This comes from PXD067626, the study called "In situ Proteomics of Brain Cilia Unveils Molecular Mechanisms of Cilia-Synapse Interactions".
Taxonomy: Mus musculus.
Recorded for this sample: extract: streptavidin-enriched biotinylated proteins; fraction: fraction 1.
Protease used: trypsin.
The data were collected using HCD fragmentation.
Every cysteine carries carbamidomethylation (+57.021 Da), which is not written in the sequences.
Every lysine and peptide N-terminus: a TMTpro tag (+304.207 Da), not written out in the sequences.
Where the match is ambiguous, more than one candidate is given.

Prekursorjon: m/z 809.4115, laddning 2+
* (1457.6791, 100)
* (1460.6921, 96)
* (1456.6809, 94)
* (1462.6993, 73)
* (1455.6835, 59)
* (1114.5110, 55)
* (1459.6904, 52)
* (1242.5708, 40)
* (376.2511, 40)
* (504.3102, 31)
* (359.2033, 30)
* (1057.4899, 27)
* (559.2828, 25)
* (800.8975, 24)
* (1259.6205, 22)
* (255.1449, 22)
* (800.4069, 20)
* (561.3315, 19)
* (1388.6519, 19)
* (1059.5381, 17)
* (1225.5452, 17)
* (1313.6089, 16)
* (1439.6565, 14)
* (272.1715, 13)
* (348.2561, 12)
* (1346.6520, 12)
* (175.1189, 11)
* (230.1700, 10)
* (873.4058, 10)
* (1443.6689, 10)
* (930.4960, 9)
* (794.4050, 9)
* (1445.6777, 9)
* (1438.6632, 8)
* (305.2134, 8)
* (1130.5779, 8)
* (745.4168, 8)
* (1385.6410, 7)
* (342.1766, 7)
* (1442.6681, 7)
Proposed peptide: AQGPSGQEAESPR
ID confidence: 0.99
Calculated monoisotopic mass: 1616.8079 Da
Bonds covered: 10 of 12
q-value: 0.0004
Source protein: Protein bassoon (Bsn, O88737)
Measured neutral mass: 1616.808 Da
Explained peaks:
* (1457.6791, 100) = ?
* (1460.6921, 96) = ?
* (1456.6809, 94) = ?
* (1462.6993, 73) = ?
* (1455.6835, 59) = ?
* (1114.5110, 55) = y11
* (1459.6904, 52) = ?
* (1242.5708, 40) = y12
* (376.2511, 40) = b1
* (504.3102, 31) = b2
* (359.2033, 30) = y3
* (1057.4899, 27) = y10
* (559.2828, 25) = y5
* (800.8975, 24) = precursor-17^2
* (1259.6205, 22) = b10
* (255.1449, 22) = y2-17
* (800.4069, 20) = precursor-18^2
* (561.3315, 19) = b3
* (1388.6519, 19) = ?
* (1059.5381, 17) = b8
* (1225.5452, 17) = y12-17
* (1313.6089, 16) = ?
* (1439.6565, 14) = ?
* (272.1715, 13) = y2
* (348.2561, 12) = a1
* (1346.6520, 12) = b11
* (175.1189, 11) = y1
* (230.1700, 10) = ?
* (873.4058, 10) = y8
* (1443.6689, 10) = ?
* (930.4960, 9) = b7
* (794.4050, 9) = ?
* (1445.6777, 9) = ?
* (1438.6632, 8) = ?
* (305.2134, 8) = whole tag
* (1130.5779, 8) = b9
* (745.4168, 8) = b5
* (1385.6410, 7) = ?
* (342.1766, 7) = y3-17
* (1442.6681, 7) = ?